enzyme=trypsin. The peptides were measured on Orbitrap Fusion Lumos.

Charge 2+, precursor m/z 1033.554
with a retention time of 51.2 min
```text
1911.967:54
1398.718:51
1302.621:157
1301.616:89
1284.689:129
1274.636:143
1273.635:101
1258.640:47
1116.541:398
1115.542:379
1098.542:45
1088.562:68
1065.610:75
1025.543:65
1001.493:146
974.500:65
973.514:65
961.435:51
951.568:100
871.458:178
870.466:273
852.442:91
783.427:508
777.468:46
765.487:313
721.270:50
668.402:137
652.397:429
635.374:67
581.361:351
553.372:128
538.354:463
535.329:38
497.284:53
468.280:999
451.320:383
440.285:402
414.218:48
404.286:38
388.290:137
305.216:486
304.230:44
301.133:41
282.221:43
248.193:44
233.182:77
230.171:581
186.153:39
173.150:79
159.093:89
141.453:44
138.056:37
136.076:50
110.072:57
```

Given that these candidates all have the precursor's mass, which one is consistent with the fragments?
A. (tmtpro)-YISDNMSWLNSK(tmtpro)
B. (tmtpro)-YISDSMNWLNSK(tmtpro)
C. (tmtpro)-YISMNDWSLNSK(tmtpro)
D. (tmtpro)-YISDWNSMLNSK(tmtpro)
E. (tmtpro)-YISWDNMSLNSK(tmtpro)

The answer is B, (tmtpro)-YISDSMNWLNSK(tmtpro). Matched b and y fragment ions: 12 for A, 15 for B, 9 for C, 10 for D and 9 for E.

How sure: near certain
Fragment matches: 468.280 (b1) | 783.427 (b4) | 305.216 (cleaved tag) | 538.354 (y2) | 652.397 (y3) | 440.285 (a1) | 1116.541 (b7 isotope) | 451.320 (y1) | 1115.542 (b7) | 581.361 (b2) | 765.487 (y4) | 870.466 (b5) | 1001.493 (b6) | 1274.636 (a8 isotope) | 668.402 (b3) | 553.372 (a2) | 1273.635 (a8) | 951.568 (y5) | 852.442 (b5-H2O) | 1301.616 (b8) | 159.093 (immonium W) | 1065.610 (y6) | 635.374 (y3-NH3) | 1398.718 (y9) | 136.076 (immonium Y) | 414.218 (int NWL) | 301.133 (int NW)